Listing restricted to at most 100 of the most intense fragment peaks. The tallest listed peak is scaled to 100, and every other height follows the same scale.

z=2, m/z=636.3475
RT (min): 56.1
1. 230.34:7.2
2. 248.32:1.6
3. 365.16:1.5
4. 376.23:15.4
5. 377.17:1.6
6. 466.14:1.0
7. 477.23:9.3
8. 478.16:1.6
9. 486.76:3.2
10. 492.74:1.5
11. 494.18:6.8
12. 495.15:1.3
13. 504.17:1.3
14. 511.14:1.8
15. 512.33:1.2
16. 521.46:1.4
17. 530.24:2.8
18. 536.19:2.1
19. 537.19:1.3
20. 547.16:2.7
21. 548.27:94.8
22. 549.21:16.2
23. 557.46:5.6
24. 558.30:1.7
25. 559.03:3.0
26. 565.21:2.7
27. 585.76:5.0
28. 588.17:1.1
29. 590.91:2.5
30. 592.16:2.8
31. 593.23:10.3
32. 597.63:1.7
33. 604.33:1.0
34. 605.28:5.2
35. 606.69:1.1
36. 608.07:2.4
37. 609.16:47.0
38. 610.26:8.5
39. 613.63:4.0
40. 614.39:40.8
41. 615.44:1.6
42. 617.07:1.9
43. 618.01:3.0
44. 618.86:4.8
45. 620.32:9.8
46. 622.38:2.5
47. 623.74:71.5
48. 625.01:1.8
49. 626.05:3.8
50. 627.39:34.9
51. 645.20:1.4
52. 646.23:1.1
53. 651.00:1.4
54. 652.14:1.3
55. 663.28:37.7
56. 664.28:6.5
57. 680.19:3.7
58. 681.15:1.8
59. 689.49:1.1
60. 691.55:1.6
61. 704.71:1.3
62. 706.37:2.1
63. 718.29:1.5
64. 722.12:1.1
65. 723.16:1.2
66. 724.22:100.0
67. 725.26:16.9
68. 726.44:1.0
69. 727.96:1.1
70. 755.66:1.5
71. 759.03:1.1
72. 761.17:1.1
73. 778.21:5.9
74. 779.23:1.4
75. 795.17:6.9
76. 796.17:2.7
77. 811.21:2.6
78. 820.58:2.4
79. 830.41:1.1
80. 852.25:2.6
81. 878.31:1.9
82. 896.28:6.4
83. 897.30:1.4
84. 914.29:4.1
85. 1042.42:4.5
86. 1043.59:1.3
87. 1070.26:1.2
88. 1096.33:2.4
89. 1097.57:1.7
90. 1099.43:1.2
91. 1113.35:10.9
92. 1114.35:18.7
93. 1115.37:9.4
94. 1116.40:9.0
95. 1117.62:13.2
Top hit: (tmt)-TYDDATK(tmt) (high)
Modifications: a TMT 6/10/11-plex tag on the N-terminus and a TMT 6/10/11-plex tag on K7
Monoisotopic mass: 1270.6811 Da
Error: -0.5 ppm
Explained intensity: 56%
Protein: Immunoglobulin G-binding protein G (spg, P06654)
Termini: one end was not made by the enzyme
Annotated peaks: 376.23 is y1 | 477.23 is y2 | 548.27 is y3 | 663.28 is y4 | 494.18 is b2 | 609.16 is b3 | 724.22 is b4 | 795.17 is b5 | 896.28 is b6 | 530.24 is y3-H2O | 592.16 is b3-NH3 | 706.37 is b4-H2O | 627.39 is precursor-H2O^2 | 377.17 is y1 M+1 | 478.16 is y2 M+1 | 495.15 is b2 M+1 | 549.21 is y3 M+1 | 610.26 is b3 M+1 | 664.28 is y4 M+1 | 725.26 is b4 M+1 | 796.17 is b5 M+1 | 897.30 is b6 M+1

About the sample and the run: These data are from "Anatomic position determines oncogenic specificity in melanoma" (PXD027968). The material is from Homo sapiens. The sample: strain: WM3918; material: melanoma cells; genotype: CRKL overexpression; extract: anti-V5 immunoprecipitation; multiplexed groups: V5-tagged CRKL bait (6 replicates) and untagged CRKL control (5 replicates). Enzyme used for proteolysis: trypsin. Instrument: Orbitrap Fusion Lumos; fragmentation: CID. Fragment tolerance: 0.5 m/z.